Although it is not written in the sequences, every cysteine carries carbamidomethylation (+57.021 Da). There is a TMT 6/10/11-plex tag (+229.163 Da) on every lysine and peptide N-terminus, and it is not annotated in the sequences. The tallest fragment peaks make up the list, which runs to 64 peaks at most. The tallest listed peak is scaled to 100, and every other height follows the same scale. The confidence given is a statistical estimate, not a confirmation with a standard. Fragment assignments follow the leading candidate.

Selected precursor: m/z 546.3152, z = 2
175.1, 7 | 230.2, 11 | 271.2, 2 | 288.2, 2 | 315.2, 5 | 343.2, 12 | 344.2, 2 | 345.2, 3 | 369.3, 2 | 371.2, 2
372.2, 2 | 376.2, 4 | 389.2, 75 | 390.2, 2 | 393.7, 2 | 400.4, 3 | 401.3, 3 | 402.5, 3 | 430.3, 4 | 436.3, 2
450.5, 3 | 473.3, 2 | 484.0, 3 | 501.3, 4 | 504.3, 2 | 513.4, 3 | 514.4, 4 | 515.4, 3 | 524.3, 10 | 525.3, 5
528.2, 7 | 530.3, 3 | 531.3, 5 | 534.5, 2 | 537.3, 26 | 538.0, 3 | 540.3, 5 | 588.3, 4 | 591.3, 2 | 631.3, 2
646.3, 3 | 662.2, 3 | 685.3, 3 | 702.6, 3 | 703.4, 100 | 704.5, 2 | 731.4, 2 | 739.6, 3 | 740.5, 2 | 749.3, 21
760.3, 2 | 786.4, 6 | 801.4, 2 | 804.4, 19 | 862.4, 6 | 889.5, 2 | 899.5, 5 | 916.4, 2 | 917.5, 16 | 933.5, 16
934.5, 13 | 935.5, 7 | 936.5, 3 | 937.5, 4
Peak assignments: y1 +R (175.1), y2 +L (288.2), y3 +T (389.2), y5 +SD (591.3), y7 +SA (749.3), b1 +L (343.2), b2 +S (430.3), b3 +A (501.3), b4 +S (588.3), b5 +D (703.4), b6 +T (804.4), b7 +L (917.5), y2-NH3 (271.2), y3-H2O (371.2), y3-NH3 (372.2), b5-H2O (685.3), b6-H2O (786.4), b7-H2O (899.5), a1 (315.2), a3 (473.3), prec-H2O++ (537.3), y3 isotope (390.2), b5 isotope (704.5)
Rank 1: LSASDTLR, probability 99%
Modifications: only the fixed ones
Intensity explained: 66%
Bonds covered: 7 of 7
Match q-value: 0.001

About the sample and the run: The sample derives from Rattus norvegicus. Sample details: strain: Han Wistar (RjHan:WI); time: 12 weeks on diet; diet: CDAA and CSAA animals mixed in one TMT plex. Proteolytic enzyme: trypsin. Run on Orbitrap Fusion Lumos, fragmented with CID. Low-resolution MS/MS; allow 0.5 m/z on fragment masses.